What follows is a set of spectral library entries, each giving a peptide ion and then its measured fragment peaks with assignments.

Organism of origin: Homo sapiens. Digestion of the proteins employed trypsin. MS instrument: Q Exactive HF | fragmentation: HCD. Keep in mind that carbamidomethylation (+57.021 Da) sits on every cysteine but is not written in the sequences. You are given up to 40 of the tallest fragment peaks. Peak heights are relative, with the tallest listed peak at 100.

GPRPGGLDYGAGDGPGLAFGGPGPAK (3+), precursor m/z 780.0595
1) 801.427 -- 100 = y9
2) 730.390 -- 69 = y8
3) 912.479 -- 67
4) 712.400 -- 55
5) 583.321 -- 52 = y7
6) 750.392 -- 44 = b8
7) 1068.588 -- 37 = y12
8) 136.076 -- 36 = imm. Y
9) 1011.552 -- 35
10) 1270.587 -- 33 = b14
11) 1213.562 -- 32 = b13
12) 971.518 -- 30
13) 534.795 -- 29 = y12^2
14) 1174.614 -- 28
15) 914.500 -- 27
16) 841.443 -- 25
17) 1125.608 -- 25 = y13
18) 469.279 -- 23 = y5
19) 970.475 -- 23 = b10
20) 1041.510 -- 21 = b11
21) 713.414 -- 19
22) 972.537 -- 18
23) 155.082 -- 18 = b2
24) 526.301 -- 18 = y6
25) 272.172 -- 17
26) 129.103 -- 17 = y1-18
27) 256.166 -- 16
28) 485.742 -- 16 = b10^2
29) 385.208 -- 15
30) 1013.532 -- 14
31) 703.829 -- 14 = b16-18^2
32) 1098.530 -- 13 = b12
33) 212.104 -- 13 = int PGG
34) 110.072 -- 12
35) 297.192 -- 12 = y3-18
36) 1297.650 -- 12 = y15
37) 243.134 -- 12
38) 175.119 -- 12
39) 147.113 -- 11 = y1
40) 548.270 -- 11
ID confidence: 0.99